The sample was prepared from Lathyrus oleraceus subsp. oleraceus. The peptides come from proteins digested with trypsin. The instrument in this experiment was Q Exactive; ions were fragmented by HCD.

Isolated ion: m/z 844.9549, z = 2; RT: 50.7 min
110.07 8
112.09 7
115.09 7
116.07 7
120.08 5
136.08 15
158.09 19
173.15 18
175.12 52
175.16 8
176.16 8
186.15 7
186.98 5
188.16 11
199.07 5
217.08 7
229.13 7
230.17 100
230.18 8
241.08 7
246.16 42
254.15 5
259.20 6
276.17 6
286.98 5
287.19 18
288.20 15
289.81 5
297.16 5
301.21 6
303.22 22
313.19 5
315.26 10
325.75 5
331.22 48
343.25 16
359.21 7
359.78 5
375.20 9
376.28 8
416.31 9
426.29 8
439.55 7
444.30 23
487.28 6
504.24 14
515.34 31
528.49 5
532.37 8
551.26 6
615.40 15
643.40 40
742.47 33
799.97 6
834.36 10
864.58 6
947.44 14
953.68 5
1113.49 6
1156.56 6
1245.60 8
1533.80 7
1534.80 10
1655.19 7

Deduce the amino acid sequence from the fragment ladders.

Precursor at m/z 844.9549 and 2+, hence neutral mass 1687.895 Da.

Here is the y series, read from the C-terminus and starting from water plus a proton (19.018):
y1 175.12: +156.10 = R
y2 246.16: +71.04 = A
y3 375.20: +129.04 = E
y4 504.24: +129.04 = E
y(n) 834.36: +330.12 = an unresolved gap
y(n) 947.44: +113.08 = L/I
y(n) 1245.60: +298.16 = an unresolved gap
Between the last y ion and the whole peptide (MH+): 443.30 = a gap (could be L/I + T, after taking off the terminal +229.16, in either order)

We read the b series from the N-terminus, starting from a proton (1.007):
b1 331.22: +330.21 = T with the terminal +229.16
b2 444.30: +113.08 = L/I
b3 515.34: +71.04 = A
b4 643.40: +128.06 = Q
b5 742.47: +99.07 = V

Putting the steps together: (tmt)-TLAQVL{330.12}EEAR. This is not a full sequence. Any L could be I.

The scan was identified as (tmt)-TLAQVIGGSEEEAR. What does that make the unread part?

GGSE accounts for the 330.12 gap (calc. 330.118).
The whole peptide comes to 1687.894 Da, against 1687.895 measured.

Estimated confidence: high
Matched peaks:
112.09  immonium R-NH3
158.09  y1-NH3
175.12  y1
199.07  internal-SE-H2O
217.08  internal-SE
229.13  y2-NH3
230.17  whole tag
246.16  y2
303.22  a1
313.19  internal-LAQ
331.22  b1
375.20  y3
416.31  a2
426.29  b2-H2O
444.30  b2
504.24  y4
515.34  b3
615.40  a4
643.40  b4
742.47  b5
834.36  y8
947.44  y9
1156.56  y11-H2O
1245.60  y12